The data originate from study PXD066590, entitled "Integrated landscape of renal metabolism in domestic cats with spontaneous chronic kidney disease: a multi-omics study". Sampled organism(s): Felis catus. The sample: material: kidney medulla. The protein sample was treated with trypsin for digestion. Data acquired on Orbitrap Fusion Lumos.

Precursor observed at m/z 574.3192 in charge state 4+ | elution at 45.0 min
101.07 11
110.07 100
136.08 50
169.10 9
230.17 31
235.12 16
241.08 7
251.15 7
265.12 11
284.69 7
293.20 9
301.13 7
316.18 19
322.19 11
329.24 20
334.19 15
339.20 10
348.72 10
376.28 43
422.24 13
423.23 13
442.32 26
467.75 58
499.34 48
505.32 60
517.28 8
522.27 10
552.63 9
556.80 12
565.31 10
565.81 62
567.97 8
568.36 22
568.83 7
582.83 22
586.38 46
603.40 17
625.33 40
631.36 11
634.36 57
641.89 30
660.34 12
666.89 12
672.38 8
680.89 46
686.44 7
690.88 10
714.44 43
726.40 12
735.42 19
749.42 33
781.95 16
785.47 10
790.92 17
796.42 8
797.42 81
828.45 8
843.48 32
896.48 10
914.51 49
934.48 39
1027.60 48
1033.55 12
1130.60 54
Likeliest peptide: (tmt)-VLGSQEALHPVHYEEK(tmt)
Assignment confidence: secure, 99%
Could also be: none in contention
PTMs: a TMT 6/10/11-plex tag on the N-terminus and a TMT 6/10/11-plex tag on K16
Theoretical neutral mass: 2293.2472 Da
Share of listed intensity explained: 82%
Bond coverage: 15 of 15
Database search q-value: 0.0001
Species: Felis catus
Ion assignments: 376.28: y1, 505.32: y2, 634.36: y3, 797.42: y4, 934.48: y5, 467.75: y5 2+, 1033.55: y6, 517.28: y6 2+, 1130.60: y7, 565.81: y7 2+, 423.23: y8 3+, 690.88: y9 2+, 726.40: y10 2+, 790.92: y11 2+, 329.24: b1, 442.32: b2, 499.34: b3, 586.38: b4, 714.44: b5, 843.48: b6, 914.51: b7, 1027.60: b8, 582.83: b9 2+, 631.36: b10 2+, 680.89: b11 2+, 749.42: b12 2+, 556.80: y7-H2O 2+, 625.33: y8-H2O 2+, 568.36: b4-H2O, 672.38: b11-NH3 2+, 686.44: a5, 235.12: internal HP, 251.15: internal LH, 301.13: internal HY, 322.19: internal ALH, 334.19: internal HPV, 101.07: imm Q, 110.07: imm H, 136.08: imm Y, 230.17: cleaved tag